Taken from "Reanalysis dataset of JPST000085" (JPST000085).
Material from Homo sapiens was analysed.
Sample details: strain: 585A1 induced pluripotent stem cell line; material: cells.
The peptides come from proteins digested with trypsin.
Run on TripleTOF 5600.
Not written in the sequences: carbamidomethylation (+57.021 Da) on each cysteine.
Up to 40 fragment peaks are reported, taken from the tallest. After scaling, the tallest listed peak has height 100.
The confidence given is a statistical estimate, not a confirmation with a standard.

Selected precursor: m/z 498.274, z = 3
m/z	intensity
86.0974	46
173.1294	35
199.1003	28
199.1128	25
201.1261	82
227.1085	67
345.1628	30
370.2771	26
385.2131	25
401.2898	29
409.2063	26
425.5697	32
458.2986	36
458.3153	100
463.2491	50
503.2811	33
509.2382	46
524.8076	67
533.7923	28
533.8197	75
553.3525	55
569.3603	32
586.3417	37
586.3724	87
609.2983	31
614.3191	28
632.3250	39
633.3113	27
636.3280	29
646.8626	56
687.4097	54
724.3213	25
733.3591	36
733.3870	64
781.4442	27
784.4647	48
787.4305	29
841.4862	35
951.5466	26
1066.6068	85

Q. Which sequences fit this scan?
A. VTPEPGAGPTQGLLR
P(correct): 99%

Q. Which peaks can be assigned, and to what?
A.
- y3, 401.2898
- y4, 458.3153
- y5, 586.3724
- y6, 687.4097
- y7, 784.4647
- y8, 841.4862
- y11, 1066.6068
- y13++, 646.8626
- b2, 201.1261
- y10-H2O, 951.5466
- y11-H2O++, 524.8076
- b4-H2O, 409.2063
- a2, 173.1294
- internal PEPGAG, 509.2382
- immonium L/I, 86.0974

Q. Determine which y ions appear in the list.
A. y3, y4, y5, y6, y7, y8, y11 and y13.

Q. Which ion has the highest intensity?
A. m/z 458.3153 is labelled y4, which refers to the last 4 residues (GLLR), charge 1+.

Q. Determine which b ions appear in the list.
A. b2.

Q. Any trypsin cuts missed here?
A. It has none.